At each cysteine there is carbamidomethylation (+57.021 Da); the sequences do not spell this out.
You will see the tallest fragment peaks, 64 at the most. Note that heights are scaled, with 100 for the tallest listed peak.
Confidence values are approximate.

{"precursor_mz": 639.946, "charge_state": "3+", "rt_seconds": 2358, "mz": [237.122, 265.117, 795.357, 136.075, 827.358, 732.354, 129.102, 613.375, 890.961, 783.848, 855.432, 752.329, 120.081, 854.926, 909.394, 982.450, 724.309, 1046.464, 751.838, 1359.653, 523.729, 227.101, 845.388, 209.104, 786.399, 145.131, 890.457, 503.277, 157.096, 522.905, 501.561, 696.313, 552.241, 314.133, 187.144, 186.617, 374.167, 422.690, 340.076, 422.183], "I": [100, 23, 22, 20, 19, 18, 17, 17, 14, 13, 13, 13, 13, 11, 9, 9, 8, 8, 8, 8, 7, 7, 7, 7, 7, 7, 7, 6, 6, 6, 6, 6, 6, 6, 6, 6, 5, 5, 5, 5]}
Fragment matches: y5 (724.309), y6 +A (795.357), y7 +N (909.394), y8 +H (1046.464), y8++ (523.729), y12++ (783.848), y13++ +S (827.358), b2 +TY (265.117), y8-CH4SO (982.450), a2 (237.122), SPE internal (314.133), F immonium (120.081), Y immonium (136.075)
Top hit: TYSPEFFHNAIECM[Oxidation]R [90%]
Calculated monoisotopic mass: 1916.8186 Da | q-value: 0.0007 | Species: Caenorhabditis elegans | Residues whose order the peaks leave open: T1-Y2, P4-F7, I11-R15

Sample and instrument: The sample was obtained from Caenorhabditis elegans. Experimental condition: material: embryos; treatment: heat stress (26 °C); extract: GFP-Trap immunoprecipitation. Protease for the digest: trypsin. Fragmentation by HCD; spectra measured on Orbitrap Exploris 480.